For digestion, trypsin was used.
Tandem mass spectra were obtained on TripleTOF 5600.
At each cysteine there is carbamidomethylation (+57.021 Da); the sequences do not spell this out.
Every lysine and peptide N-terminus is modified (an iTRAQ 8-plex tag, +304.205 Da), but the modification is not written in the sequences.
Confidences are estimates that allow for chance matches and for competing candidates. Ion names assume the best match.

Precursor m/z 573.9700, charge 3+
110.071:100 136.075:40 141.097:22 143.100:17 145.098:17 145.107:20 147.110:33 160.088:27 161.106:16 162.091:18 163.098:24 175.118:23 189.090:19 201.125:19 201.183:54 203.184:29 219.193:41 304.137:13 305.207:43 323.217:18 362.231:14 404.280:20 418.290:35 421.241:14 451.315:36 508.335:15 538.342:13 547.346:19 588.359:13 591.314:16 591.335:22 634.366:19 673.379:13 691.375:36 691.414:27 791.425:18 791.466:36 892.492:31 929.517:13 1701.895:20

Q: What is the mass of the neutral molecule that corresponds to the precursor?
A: The expression (m/z − 1.00728) × 3 evaluates to 1718.888 Da.

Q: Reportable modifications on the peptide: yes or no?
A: None.

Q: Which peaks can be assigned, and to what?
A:
mz,ion
175.118,y1
591.335,y5
892.492,y8
418.290,b1
547.346,b2
634.366,b3
929.517,b6
673.379,b4-H2O
110.071,immonium H

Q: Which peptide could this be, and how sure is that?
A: LESGHTSLAMTLR
Confidence: 99%

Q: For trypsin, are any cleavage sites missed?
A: No, none.

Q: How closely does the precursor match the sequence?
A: Calculated m/z 573.9837 implies an error of -23.8 ppm.

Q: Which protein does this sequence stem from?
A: Enhancer of mRNA-decapping protein 4 WD40 repeat region domain-containing protein (Ahy_B01g051986, A0A445ANH3), residues 1166 to 1178.